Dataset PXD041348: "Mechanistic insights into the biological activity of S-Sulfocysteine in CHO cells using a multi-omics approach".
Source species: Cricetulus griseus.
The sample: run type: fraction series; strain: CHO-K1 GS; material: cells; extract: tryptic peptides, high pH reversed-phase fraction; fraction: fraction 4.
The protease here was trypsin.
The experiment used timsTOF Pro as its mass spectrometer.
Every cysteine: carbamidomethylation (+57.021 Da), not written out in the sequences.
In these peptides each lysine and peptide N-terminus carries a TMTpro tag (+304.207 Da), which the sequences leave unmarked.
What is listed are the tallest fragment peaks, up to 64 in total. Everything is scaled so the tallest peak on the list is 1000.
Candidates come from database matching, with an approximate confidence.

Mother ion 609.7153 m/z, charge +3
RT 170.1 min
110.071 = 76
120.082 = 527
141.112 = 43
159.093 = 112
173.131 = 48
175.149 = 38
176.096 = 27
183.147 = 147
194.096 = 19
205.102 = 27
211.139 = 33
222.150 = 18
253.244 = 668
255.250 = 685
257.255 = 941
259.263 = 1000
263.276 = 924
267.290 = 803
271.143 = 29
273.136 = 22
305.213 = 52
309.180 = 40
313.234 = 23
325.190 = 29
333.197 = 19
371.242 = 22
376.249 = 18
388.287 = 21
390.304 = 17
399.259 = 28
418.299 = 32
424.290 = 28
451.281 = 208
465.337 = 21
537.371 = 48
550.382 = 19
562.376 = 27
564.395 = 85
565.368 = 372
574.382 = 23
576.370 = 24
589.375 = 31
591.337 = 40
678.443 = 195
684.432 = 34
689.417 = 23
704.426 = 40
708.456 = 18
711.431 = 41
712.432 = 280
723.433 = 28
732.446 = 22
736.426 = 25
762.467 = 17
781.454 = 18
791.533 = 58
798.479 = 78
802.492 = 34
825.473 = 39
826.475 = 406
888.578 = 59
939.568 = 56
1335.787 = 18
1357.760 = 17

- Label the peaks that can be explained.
  564.40  y2 +IK
678.44  y3 +N
791.53  y4 +L
888.58  y5 +P
565.37  b2 +FL
712.43  b3 +F
826.48  b4 +N
939.57  b5 +L
424.29  a1
537.37  a2
684.43  a3
798.48  a4
120.08  immonium F
305.21  cleaved tag

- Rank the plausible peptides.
  FLFNLPLNIK
Probability: 0.99
Runners-up: none close